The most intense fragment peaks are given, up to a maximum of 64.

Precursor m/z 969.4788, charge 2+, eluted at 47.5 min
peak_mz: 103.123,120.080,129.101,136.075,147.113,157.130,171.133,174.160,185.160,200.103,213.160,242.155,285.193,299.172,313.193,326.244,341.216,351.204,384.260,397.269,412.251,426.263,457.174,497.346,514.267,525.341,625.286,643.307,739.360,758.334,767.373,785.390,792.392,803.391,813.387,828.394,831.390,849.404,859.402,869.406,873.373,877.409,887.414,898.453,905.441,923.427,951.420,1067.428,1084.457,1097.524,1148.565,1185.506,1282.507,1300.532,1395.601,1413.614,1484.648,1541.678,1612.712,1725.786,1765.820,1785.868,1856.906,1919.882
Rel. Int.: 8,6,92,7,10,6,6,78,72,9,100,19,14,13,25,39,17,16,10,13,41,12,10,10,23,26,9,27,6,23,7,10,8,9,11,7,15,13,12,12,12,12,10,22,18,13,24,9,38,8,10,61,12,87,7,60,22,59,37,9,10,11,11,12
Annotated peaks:
  147.113 y1+
  351.204 y3+
  514.267 y4+
  643.307 y5+
  758.334 y6+
  1084.457 y9+
  1185.506 y10+
  1300.532 y11+
  1413.614 y12+
  1484.648 y13+
  1541.678 y14+
  1612.712 y15+
  1725.786 y16+
  213.160 b2+
  326.244 b3+
  525.341 b6+
  129.101 y1-H2O+
  1067.428 y9-NH3+
  1395.601 y12-H2O+
  497.346 a6+
  200.103 int. AGA
  120.080 F immonium
  136.075 Y immonium
Call: VIIAGALDTNPDDEYGFK [high]
Formula: C87H132N20O30
Precursor mass error: +0.6 ppm
Neutral mass: 1936.943 Da
Order taken from the database: V1-I2, N10-D12, G16-F17

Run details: Digestion enzyme: trypsin.